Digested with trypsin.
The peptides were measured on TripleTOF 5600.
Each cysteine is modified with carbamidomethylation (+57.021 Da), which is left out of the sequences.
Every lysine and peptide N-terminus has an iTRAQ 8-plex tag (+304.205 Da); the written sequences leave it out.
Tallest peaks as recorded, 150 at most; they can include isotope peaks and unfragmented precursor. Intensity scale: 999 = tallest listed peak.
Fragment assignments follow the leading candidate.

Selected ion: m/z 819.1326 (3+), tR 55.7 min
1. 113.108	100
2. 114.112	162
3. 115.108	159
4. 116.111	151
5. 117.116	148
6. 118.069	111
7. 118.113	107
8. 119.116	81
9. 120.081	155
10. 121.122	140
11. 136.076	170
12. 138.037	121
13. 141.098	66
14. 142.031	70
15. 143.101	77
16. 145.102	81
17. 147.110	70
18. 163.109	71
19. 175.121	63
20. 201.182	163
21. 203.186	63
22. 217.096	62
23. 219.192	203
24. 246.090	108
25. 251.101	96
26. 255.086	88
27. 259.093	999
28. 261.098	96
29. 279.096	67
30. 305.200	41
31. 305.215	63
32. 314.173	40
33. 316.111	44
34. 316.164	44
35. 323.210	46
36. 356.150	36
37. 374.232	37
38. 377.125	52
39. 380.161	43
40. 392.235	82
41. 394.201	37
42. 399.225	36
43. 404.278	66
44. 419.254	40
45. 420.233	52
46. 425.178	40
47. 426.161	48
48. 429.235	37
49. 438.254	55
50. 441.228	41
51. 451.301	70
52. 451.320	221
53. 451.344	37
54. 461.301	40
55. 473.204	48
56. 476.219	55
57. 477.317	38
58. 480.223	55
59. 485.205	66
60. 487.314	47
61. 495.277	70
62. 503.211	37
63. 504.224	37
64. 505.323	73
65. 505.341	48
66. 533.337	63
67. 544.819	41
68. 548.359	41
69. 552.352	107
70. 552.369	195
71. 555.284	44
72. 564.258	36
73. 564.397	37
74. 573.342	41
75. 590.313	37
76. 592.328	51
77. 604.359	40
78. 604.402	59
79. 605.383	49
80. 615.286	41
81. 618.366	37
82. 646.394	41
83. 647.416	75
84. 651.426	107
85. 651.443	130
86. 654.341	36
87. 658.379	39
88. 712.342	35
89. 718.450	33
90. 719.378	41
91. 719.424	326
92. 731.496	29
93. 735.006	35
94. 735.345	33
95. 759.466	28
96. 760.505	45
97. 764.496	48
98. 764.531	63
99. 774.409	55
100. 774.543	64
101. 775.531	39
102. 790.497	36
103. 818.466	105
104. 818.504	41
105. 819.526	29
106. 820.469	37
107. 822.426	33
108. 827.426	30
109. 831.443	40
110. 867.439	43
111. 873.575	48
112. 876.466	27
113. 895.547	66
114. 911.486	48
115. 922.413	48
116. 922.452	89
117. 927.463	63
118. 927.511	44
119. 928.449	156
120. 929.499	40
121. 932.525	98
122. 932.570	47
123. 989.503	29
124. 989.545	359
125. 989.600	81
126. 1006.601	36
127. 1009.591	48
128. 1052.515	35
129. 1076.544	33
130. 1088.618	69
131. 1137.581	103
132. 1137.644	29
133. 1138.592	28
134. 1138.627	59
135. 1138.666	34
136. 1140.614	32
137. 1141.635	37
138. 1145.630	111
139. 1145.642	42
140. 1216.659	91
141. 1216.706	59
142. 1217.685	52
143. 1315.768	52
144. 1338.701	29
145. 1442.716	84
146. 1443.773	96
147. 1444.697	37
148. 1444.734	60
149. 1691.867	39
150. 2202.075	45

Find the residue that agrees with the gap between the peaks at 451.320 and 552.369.
Gap of 101.049 observed, consistent with residue mass 101.048 for threonine (T).

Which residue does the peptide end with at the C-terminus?
That is lysine (K).

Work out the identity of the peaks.
reporter 113.108; reporter 114.112; reporter 115.108; reporter 116.111; reporter 117.116; reporter 118.113; reporter 119.116; reporter 121.122; b1+ 392.235; y1+ 451.320; b2-H2O+ 487.314; b2+ 505.323; y2+ 552.369; b3+ 604.402; y3+ 651.426; b4+ 719.424; y4+ 764.531; y5+ 895.547; b7+ 932.525; b8+ 989.545; y6+ 1009.591; b9+ 1088.618; b10+ 1145.642; b11+ 1216.706; b12+ 1315.768; b15+ 1691.867

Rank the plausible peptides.
SLVDVGGGVGAVMNMIVTK (0.99)

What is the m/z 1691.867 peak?
The identity of the m/z 1691.867 peak is b15+: the first 15 residues (SLVDVGGGVGAVMNM), charge 1+.

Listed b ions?
b1, b2, b3, b4, b7, b8, b9, b10, b11, b12 and b15.

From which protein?
caffeate O-methyltransferase (Ahy_A10g048910, A0A445B683), residues 203 to 221 (not unique: other genes encoding it, 1).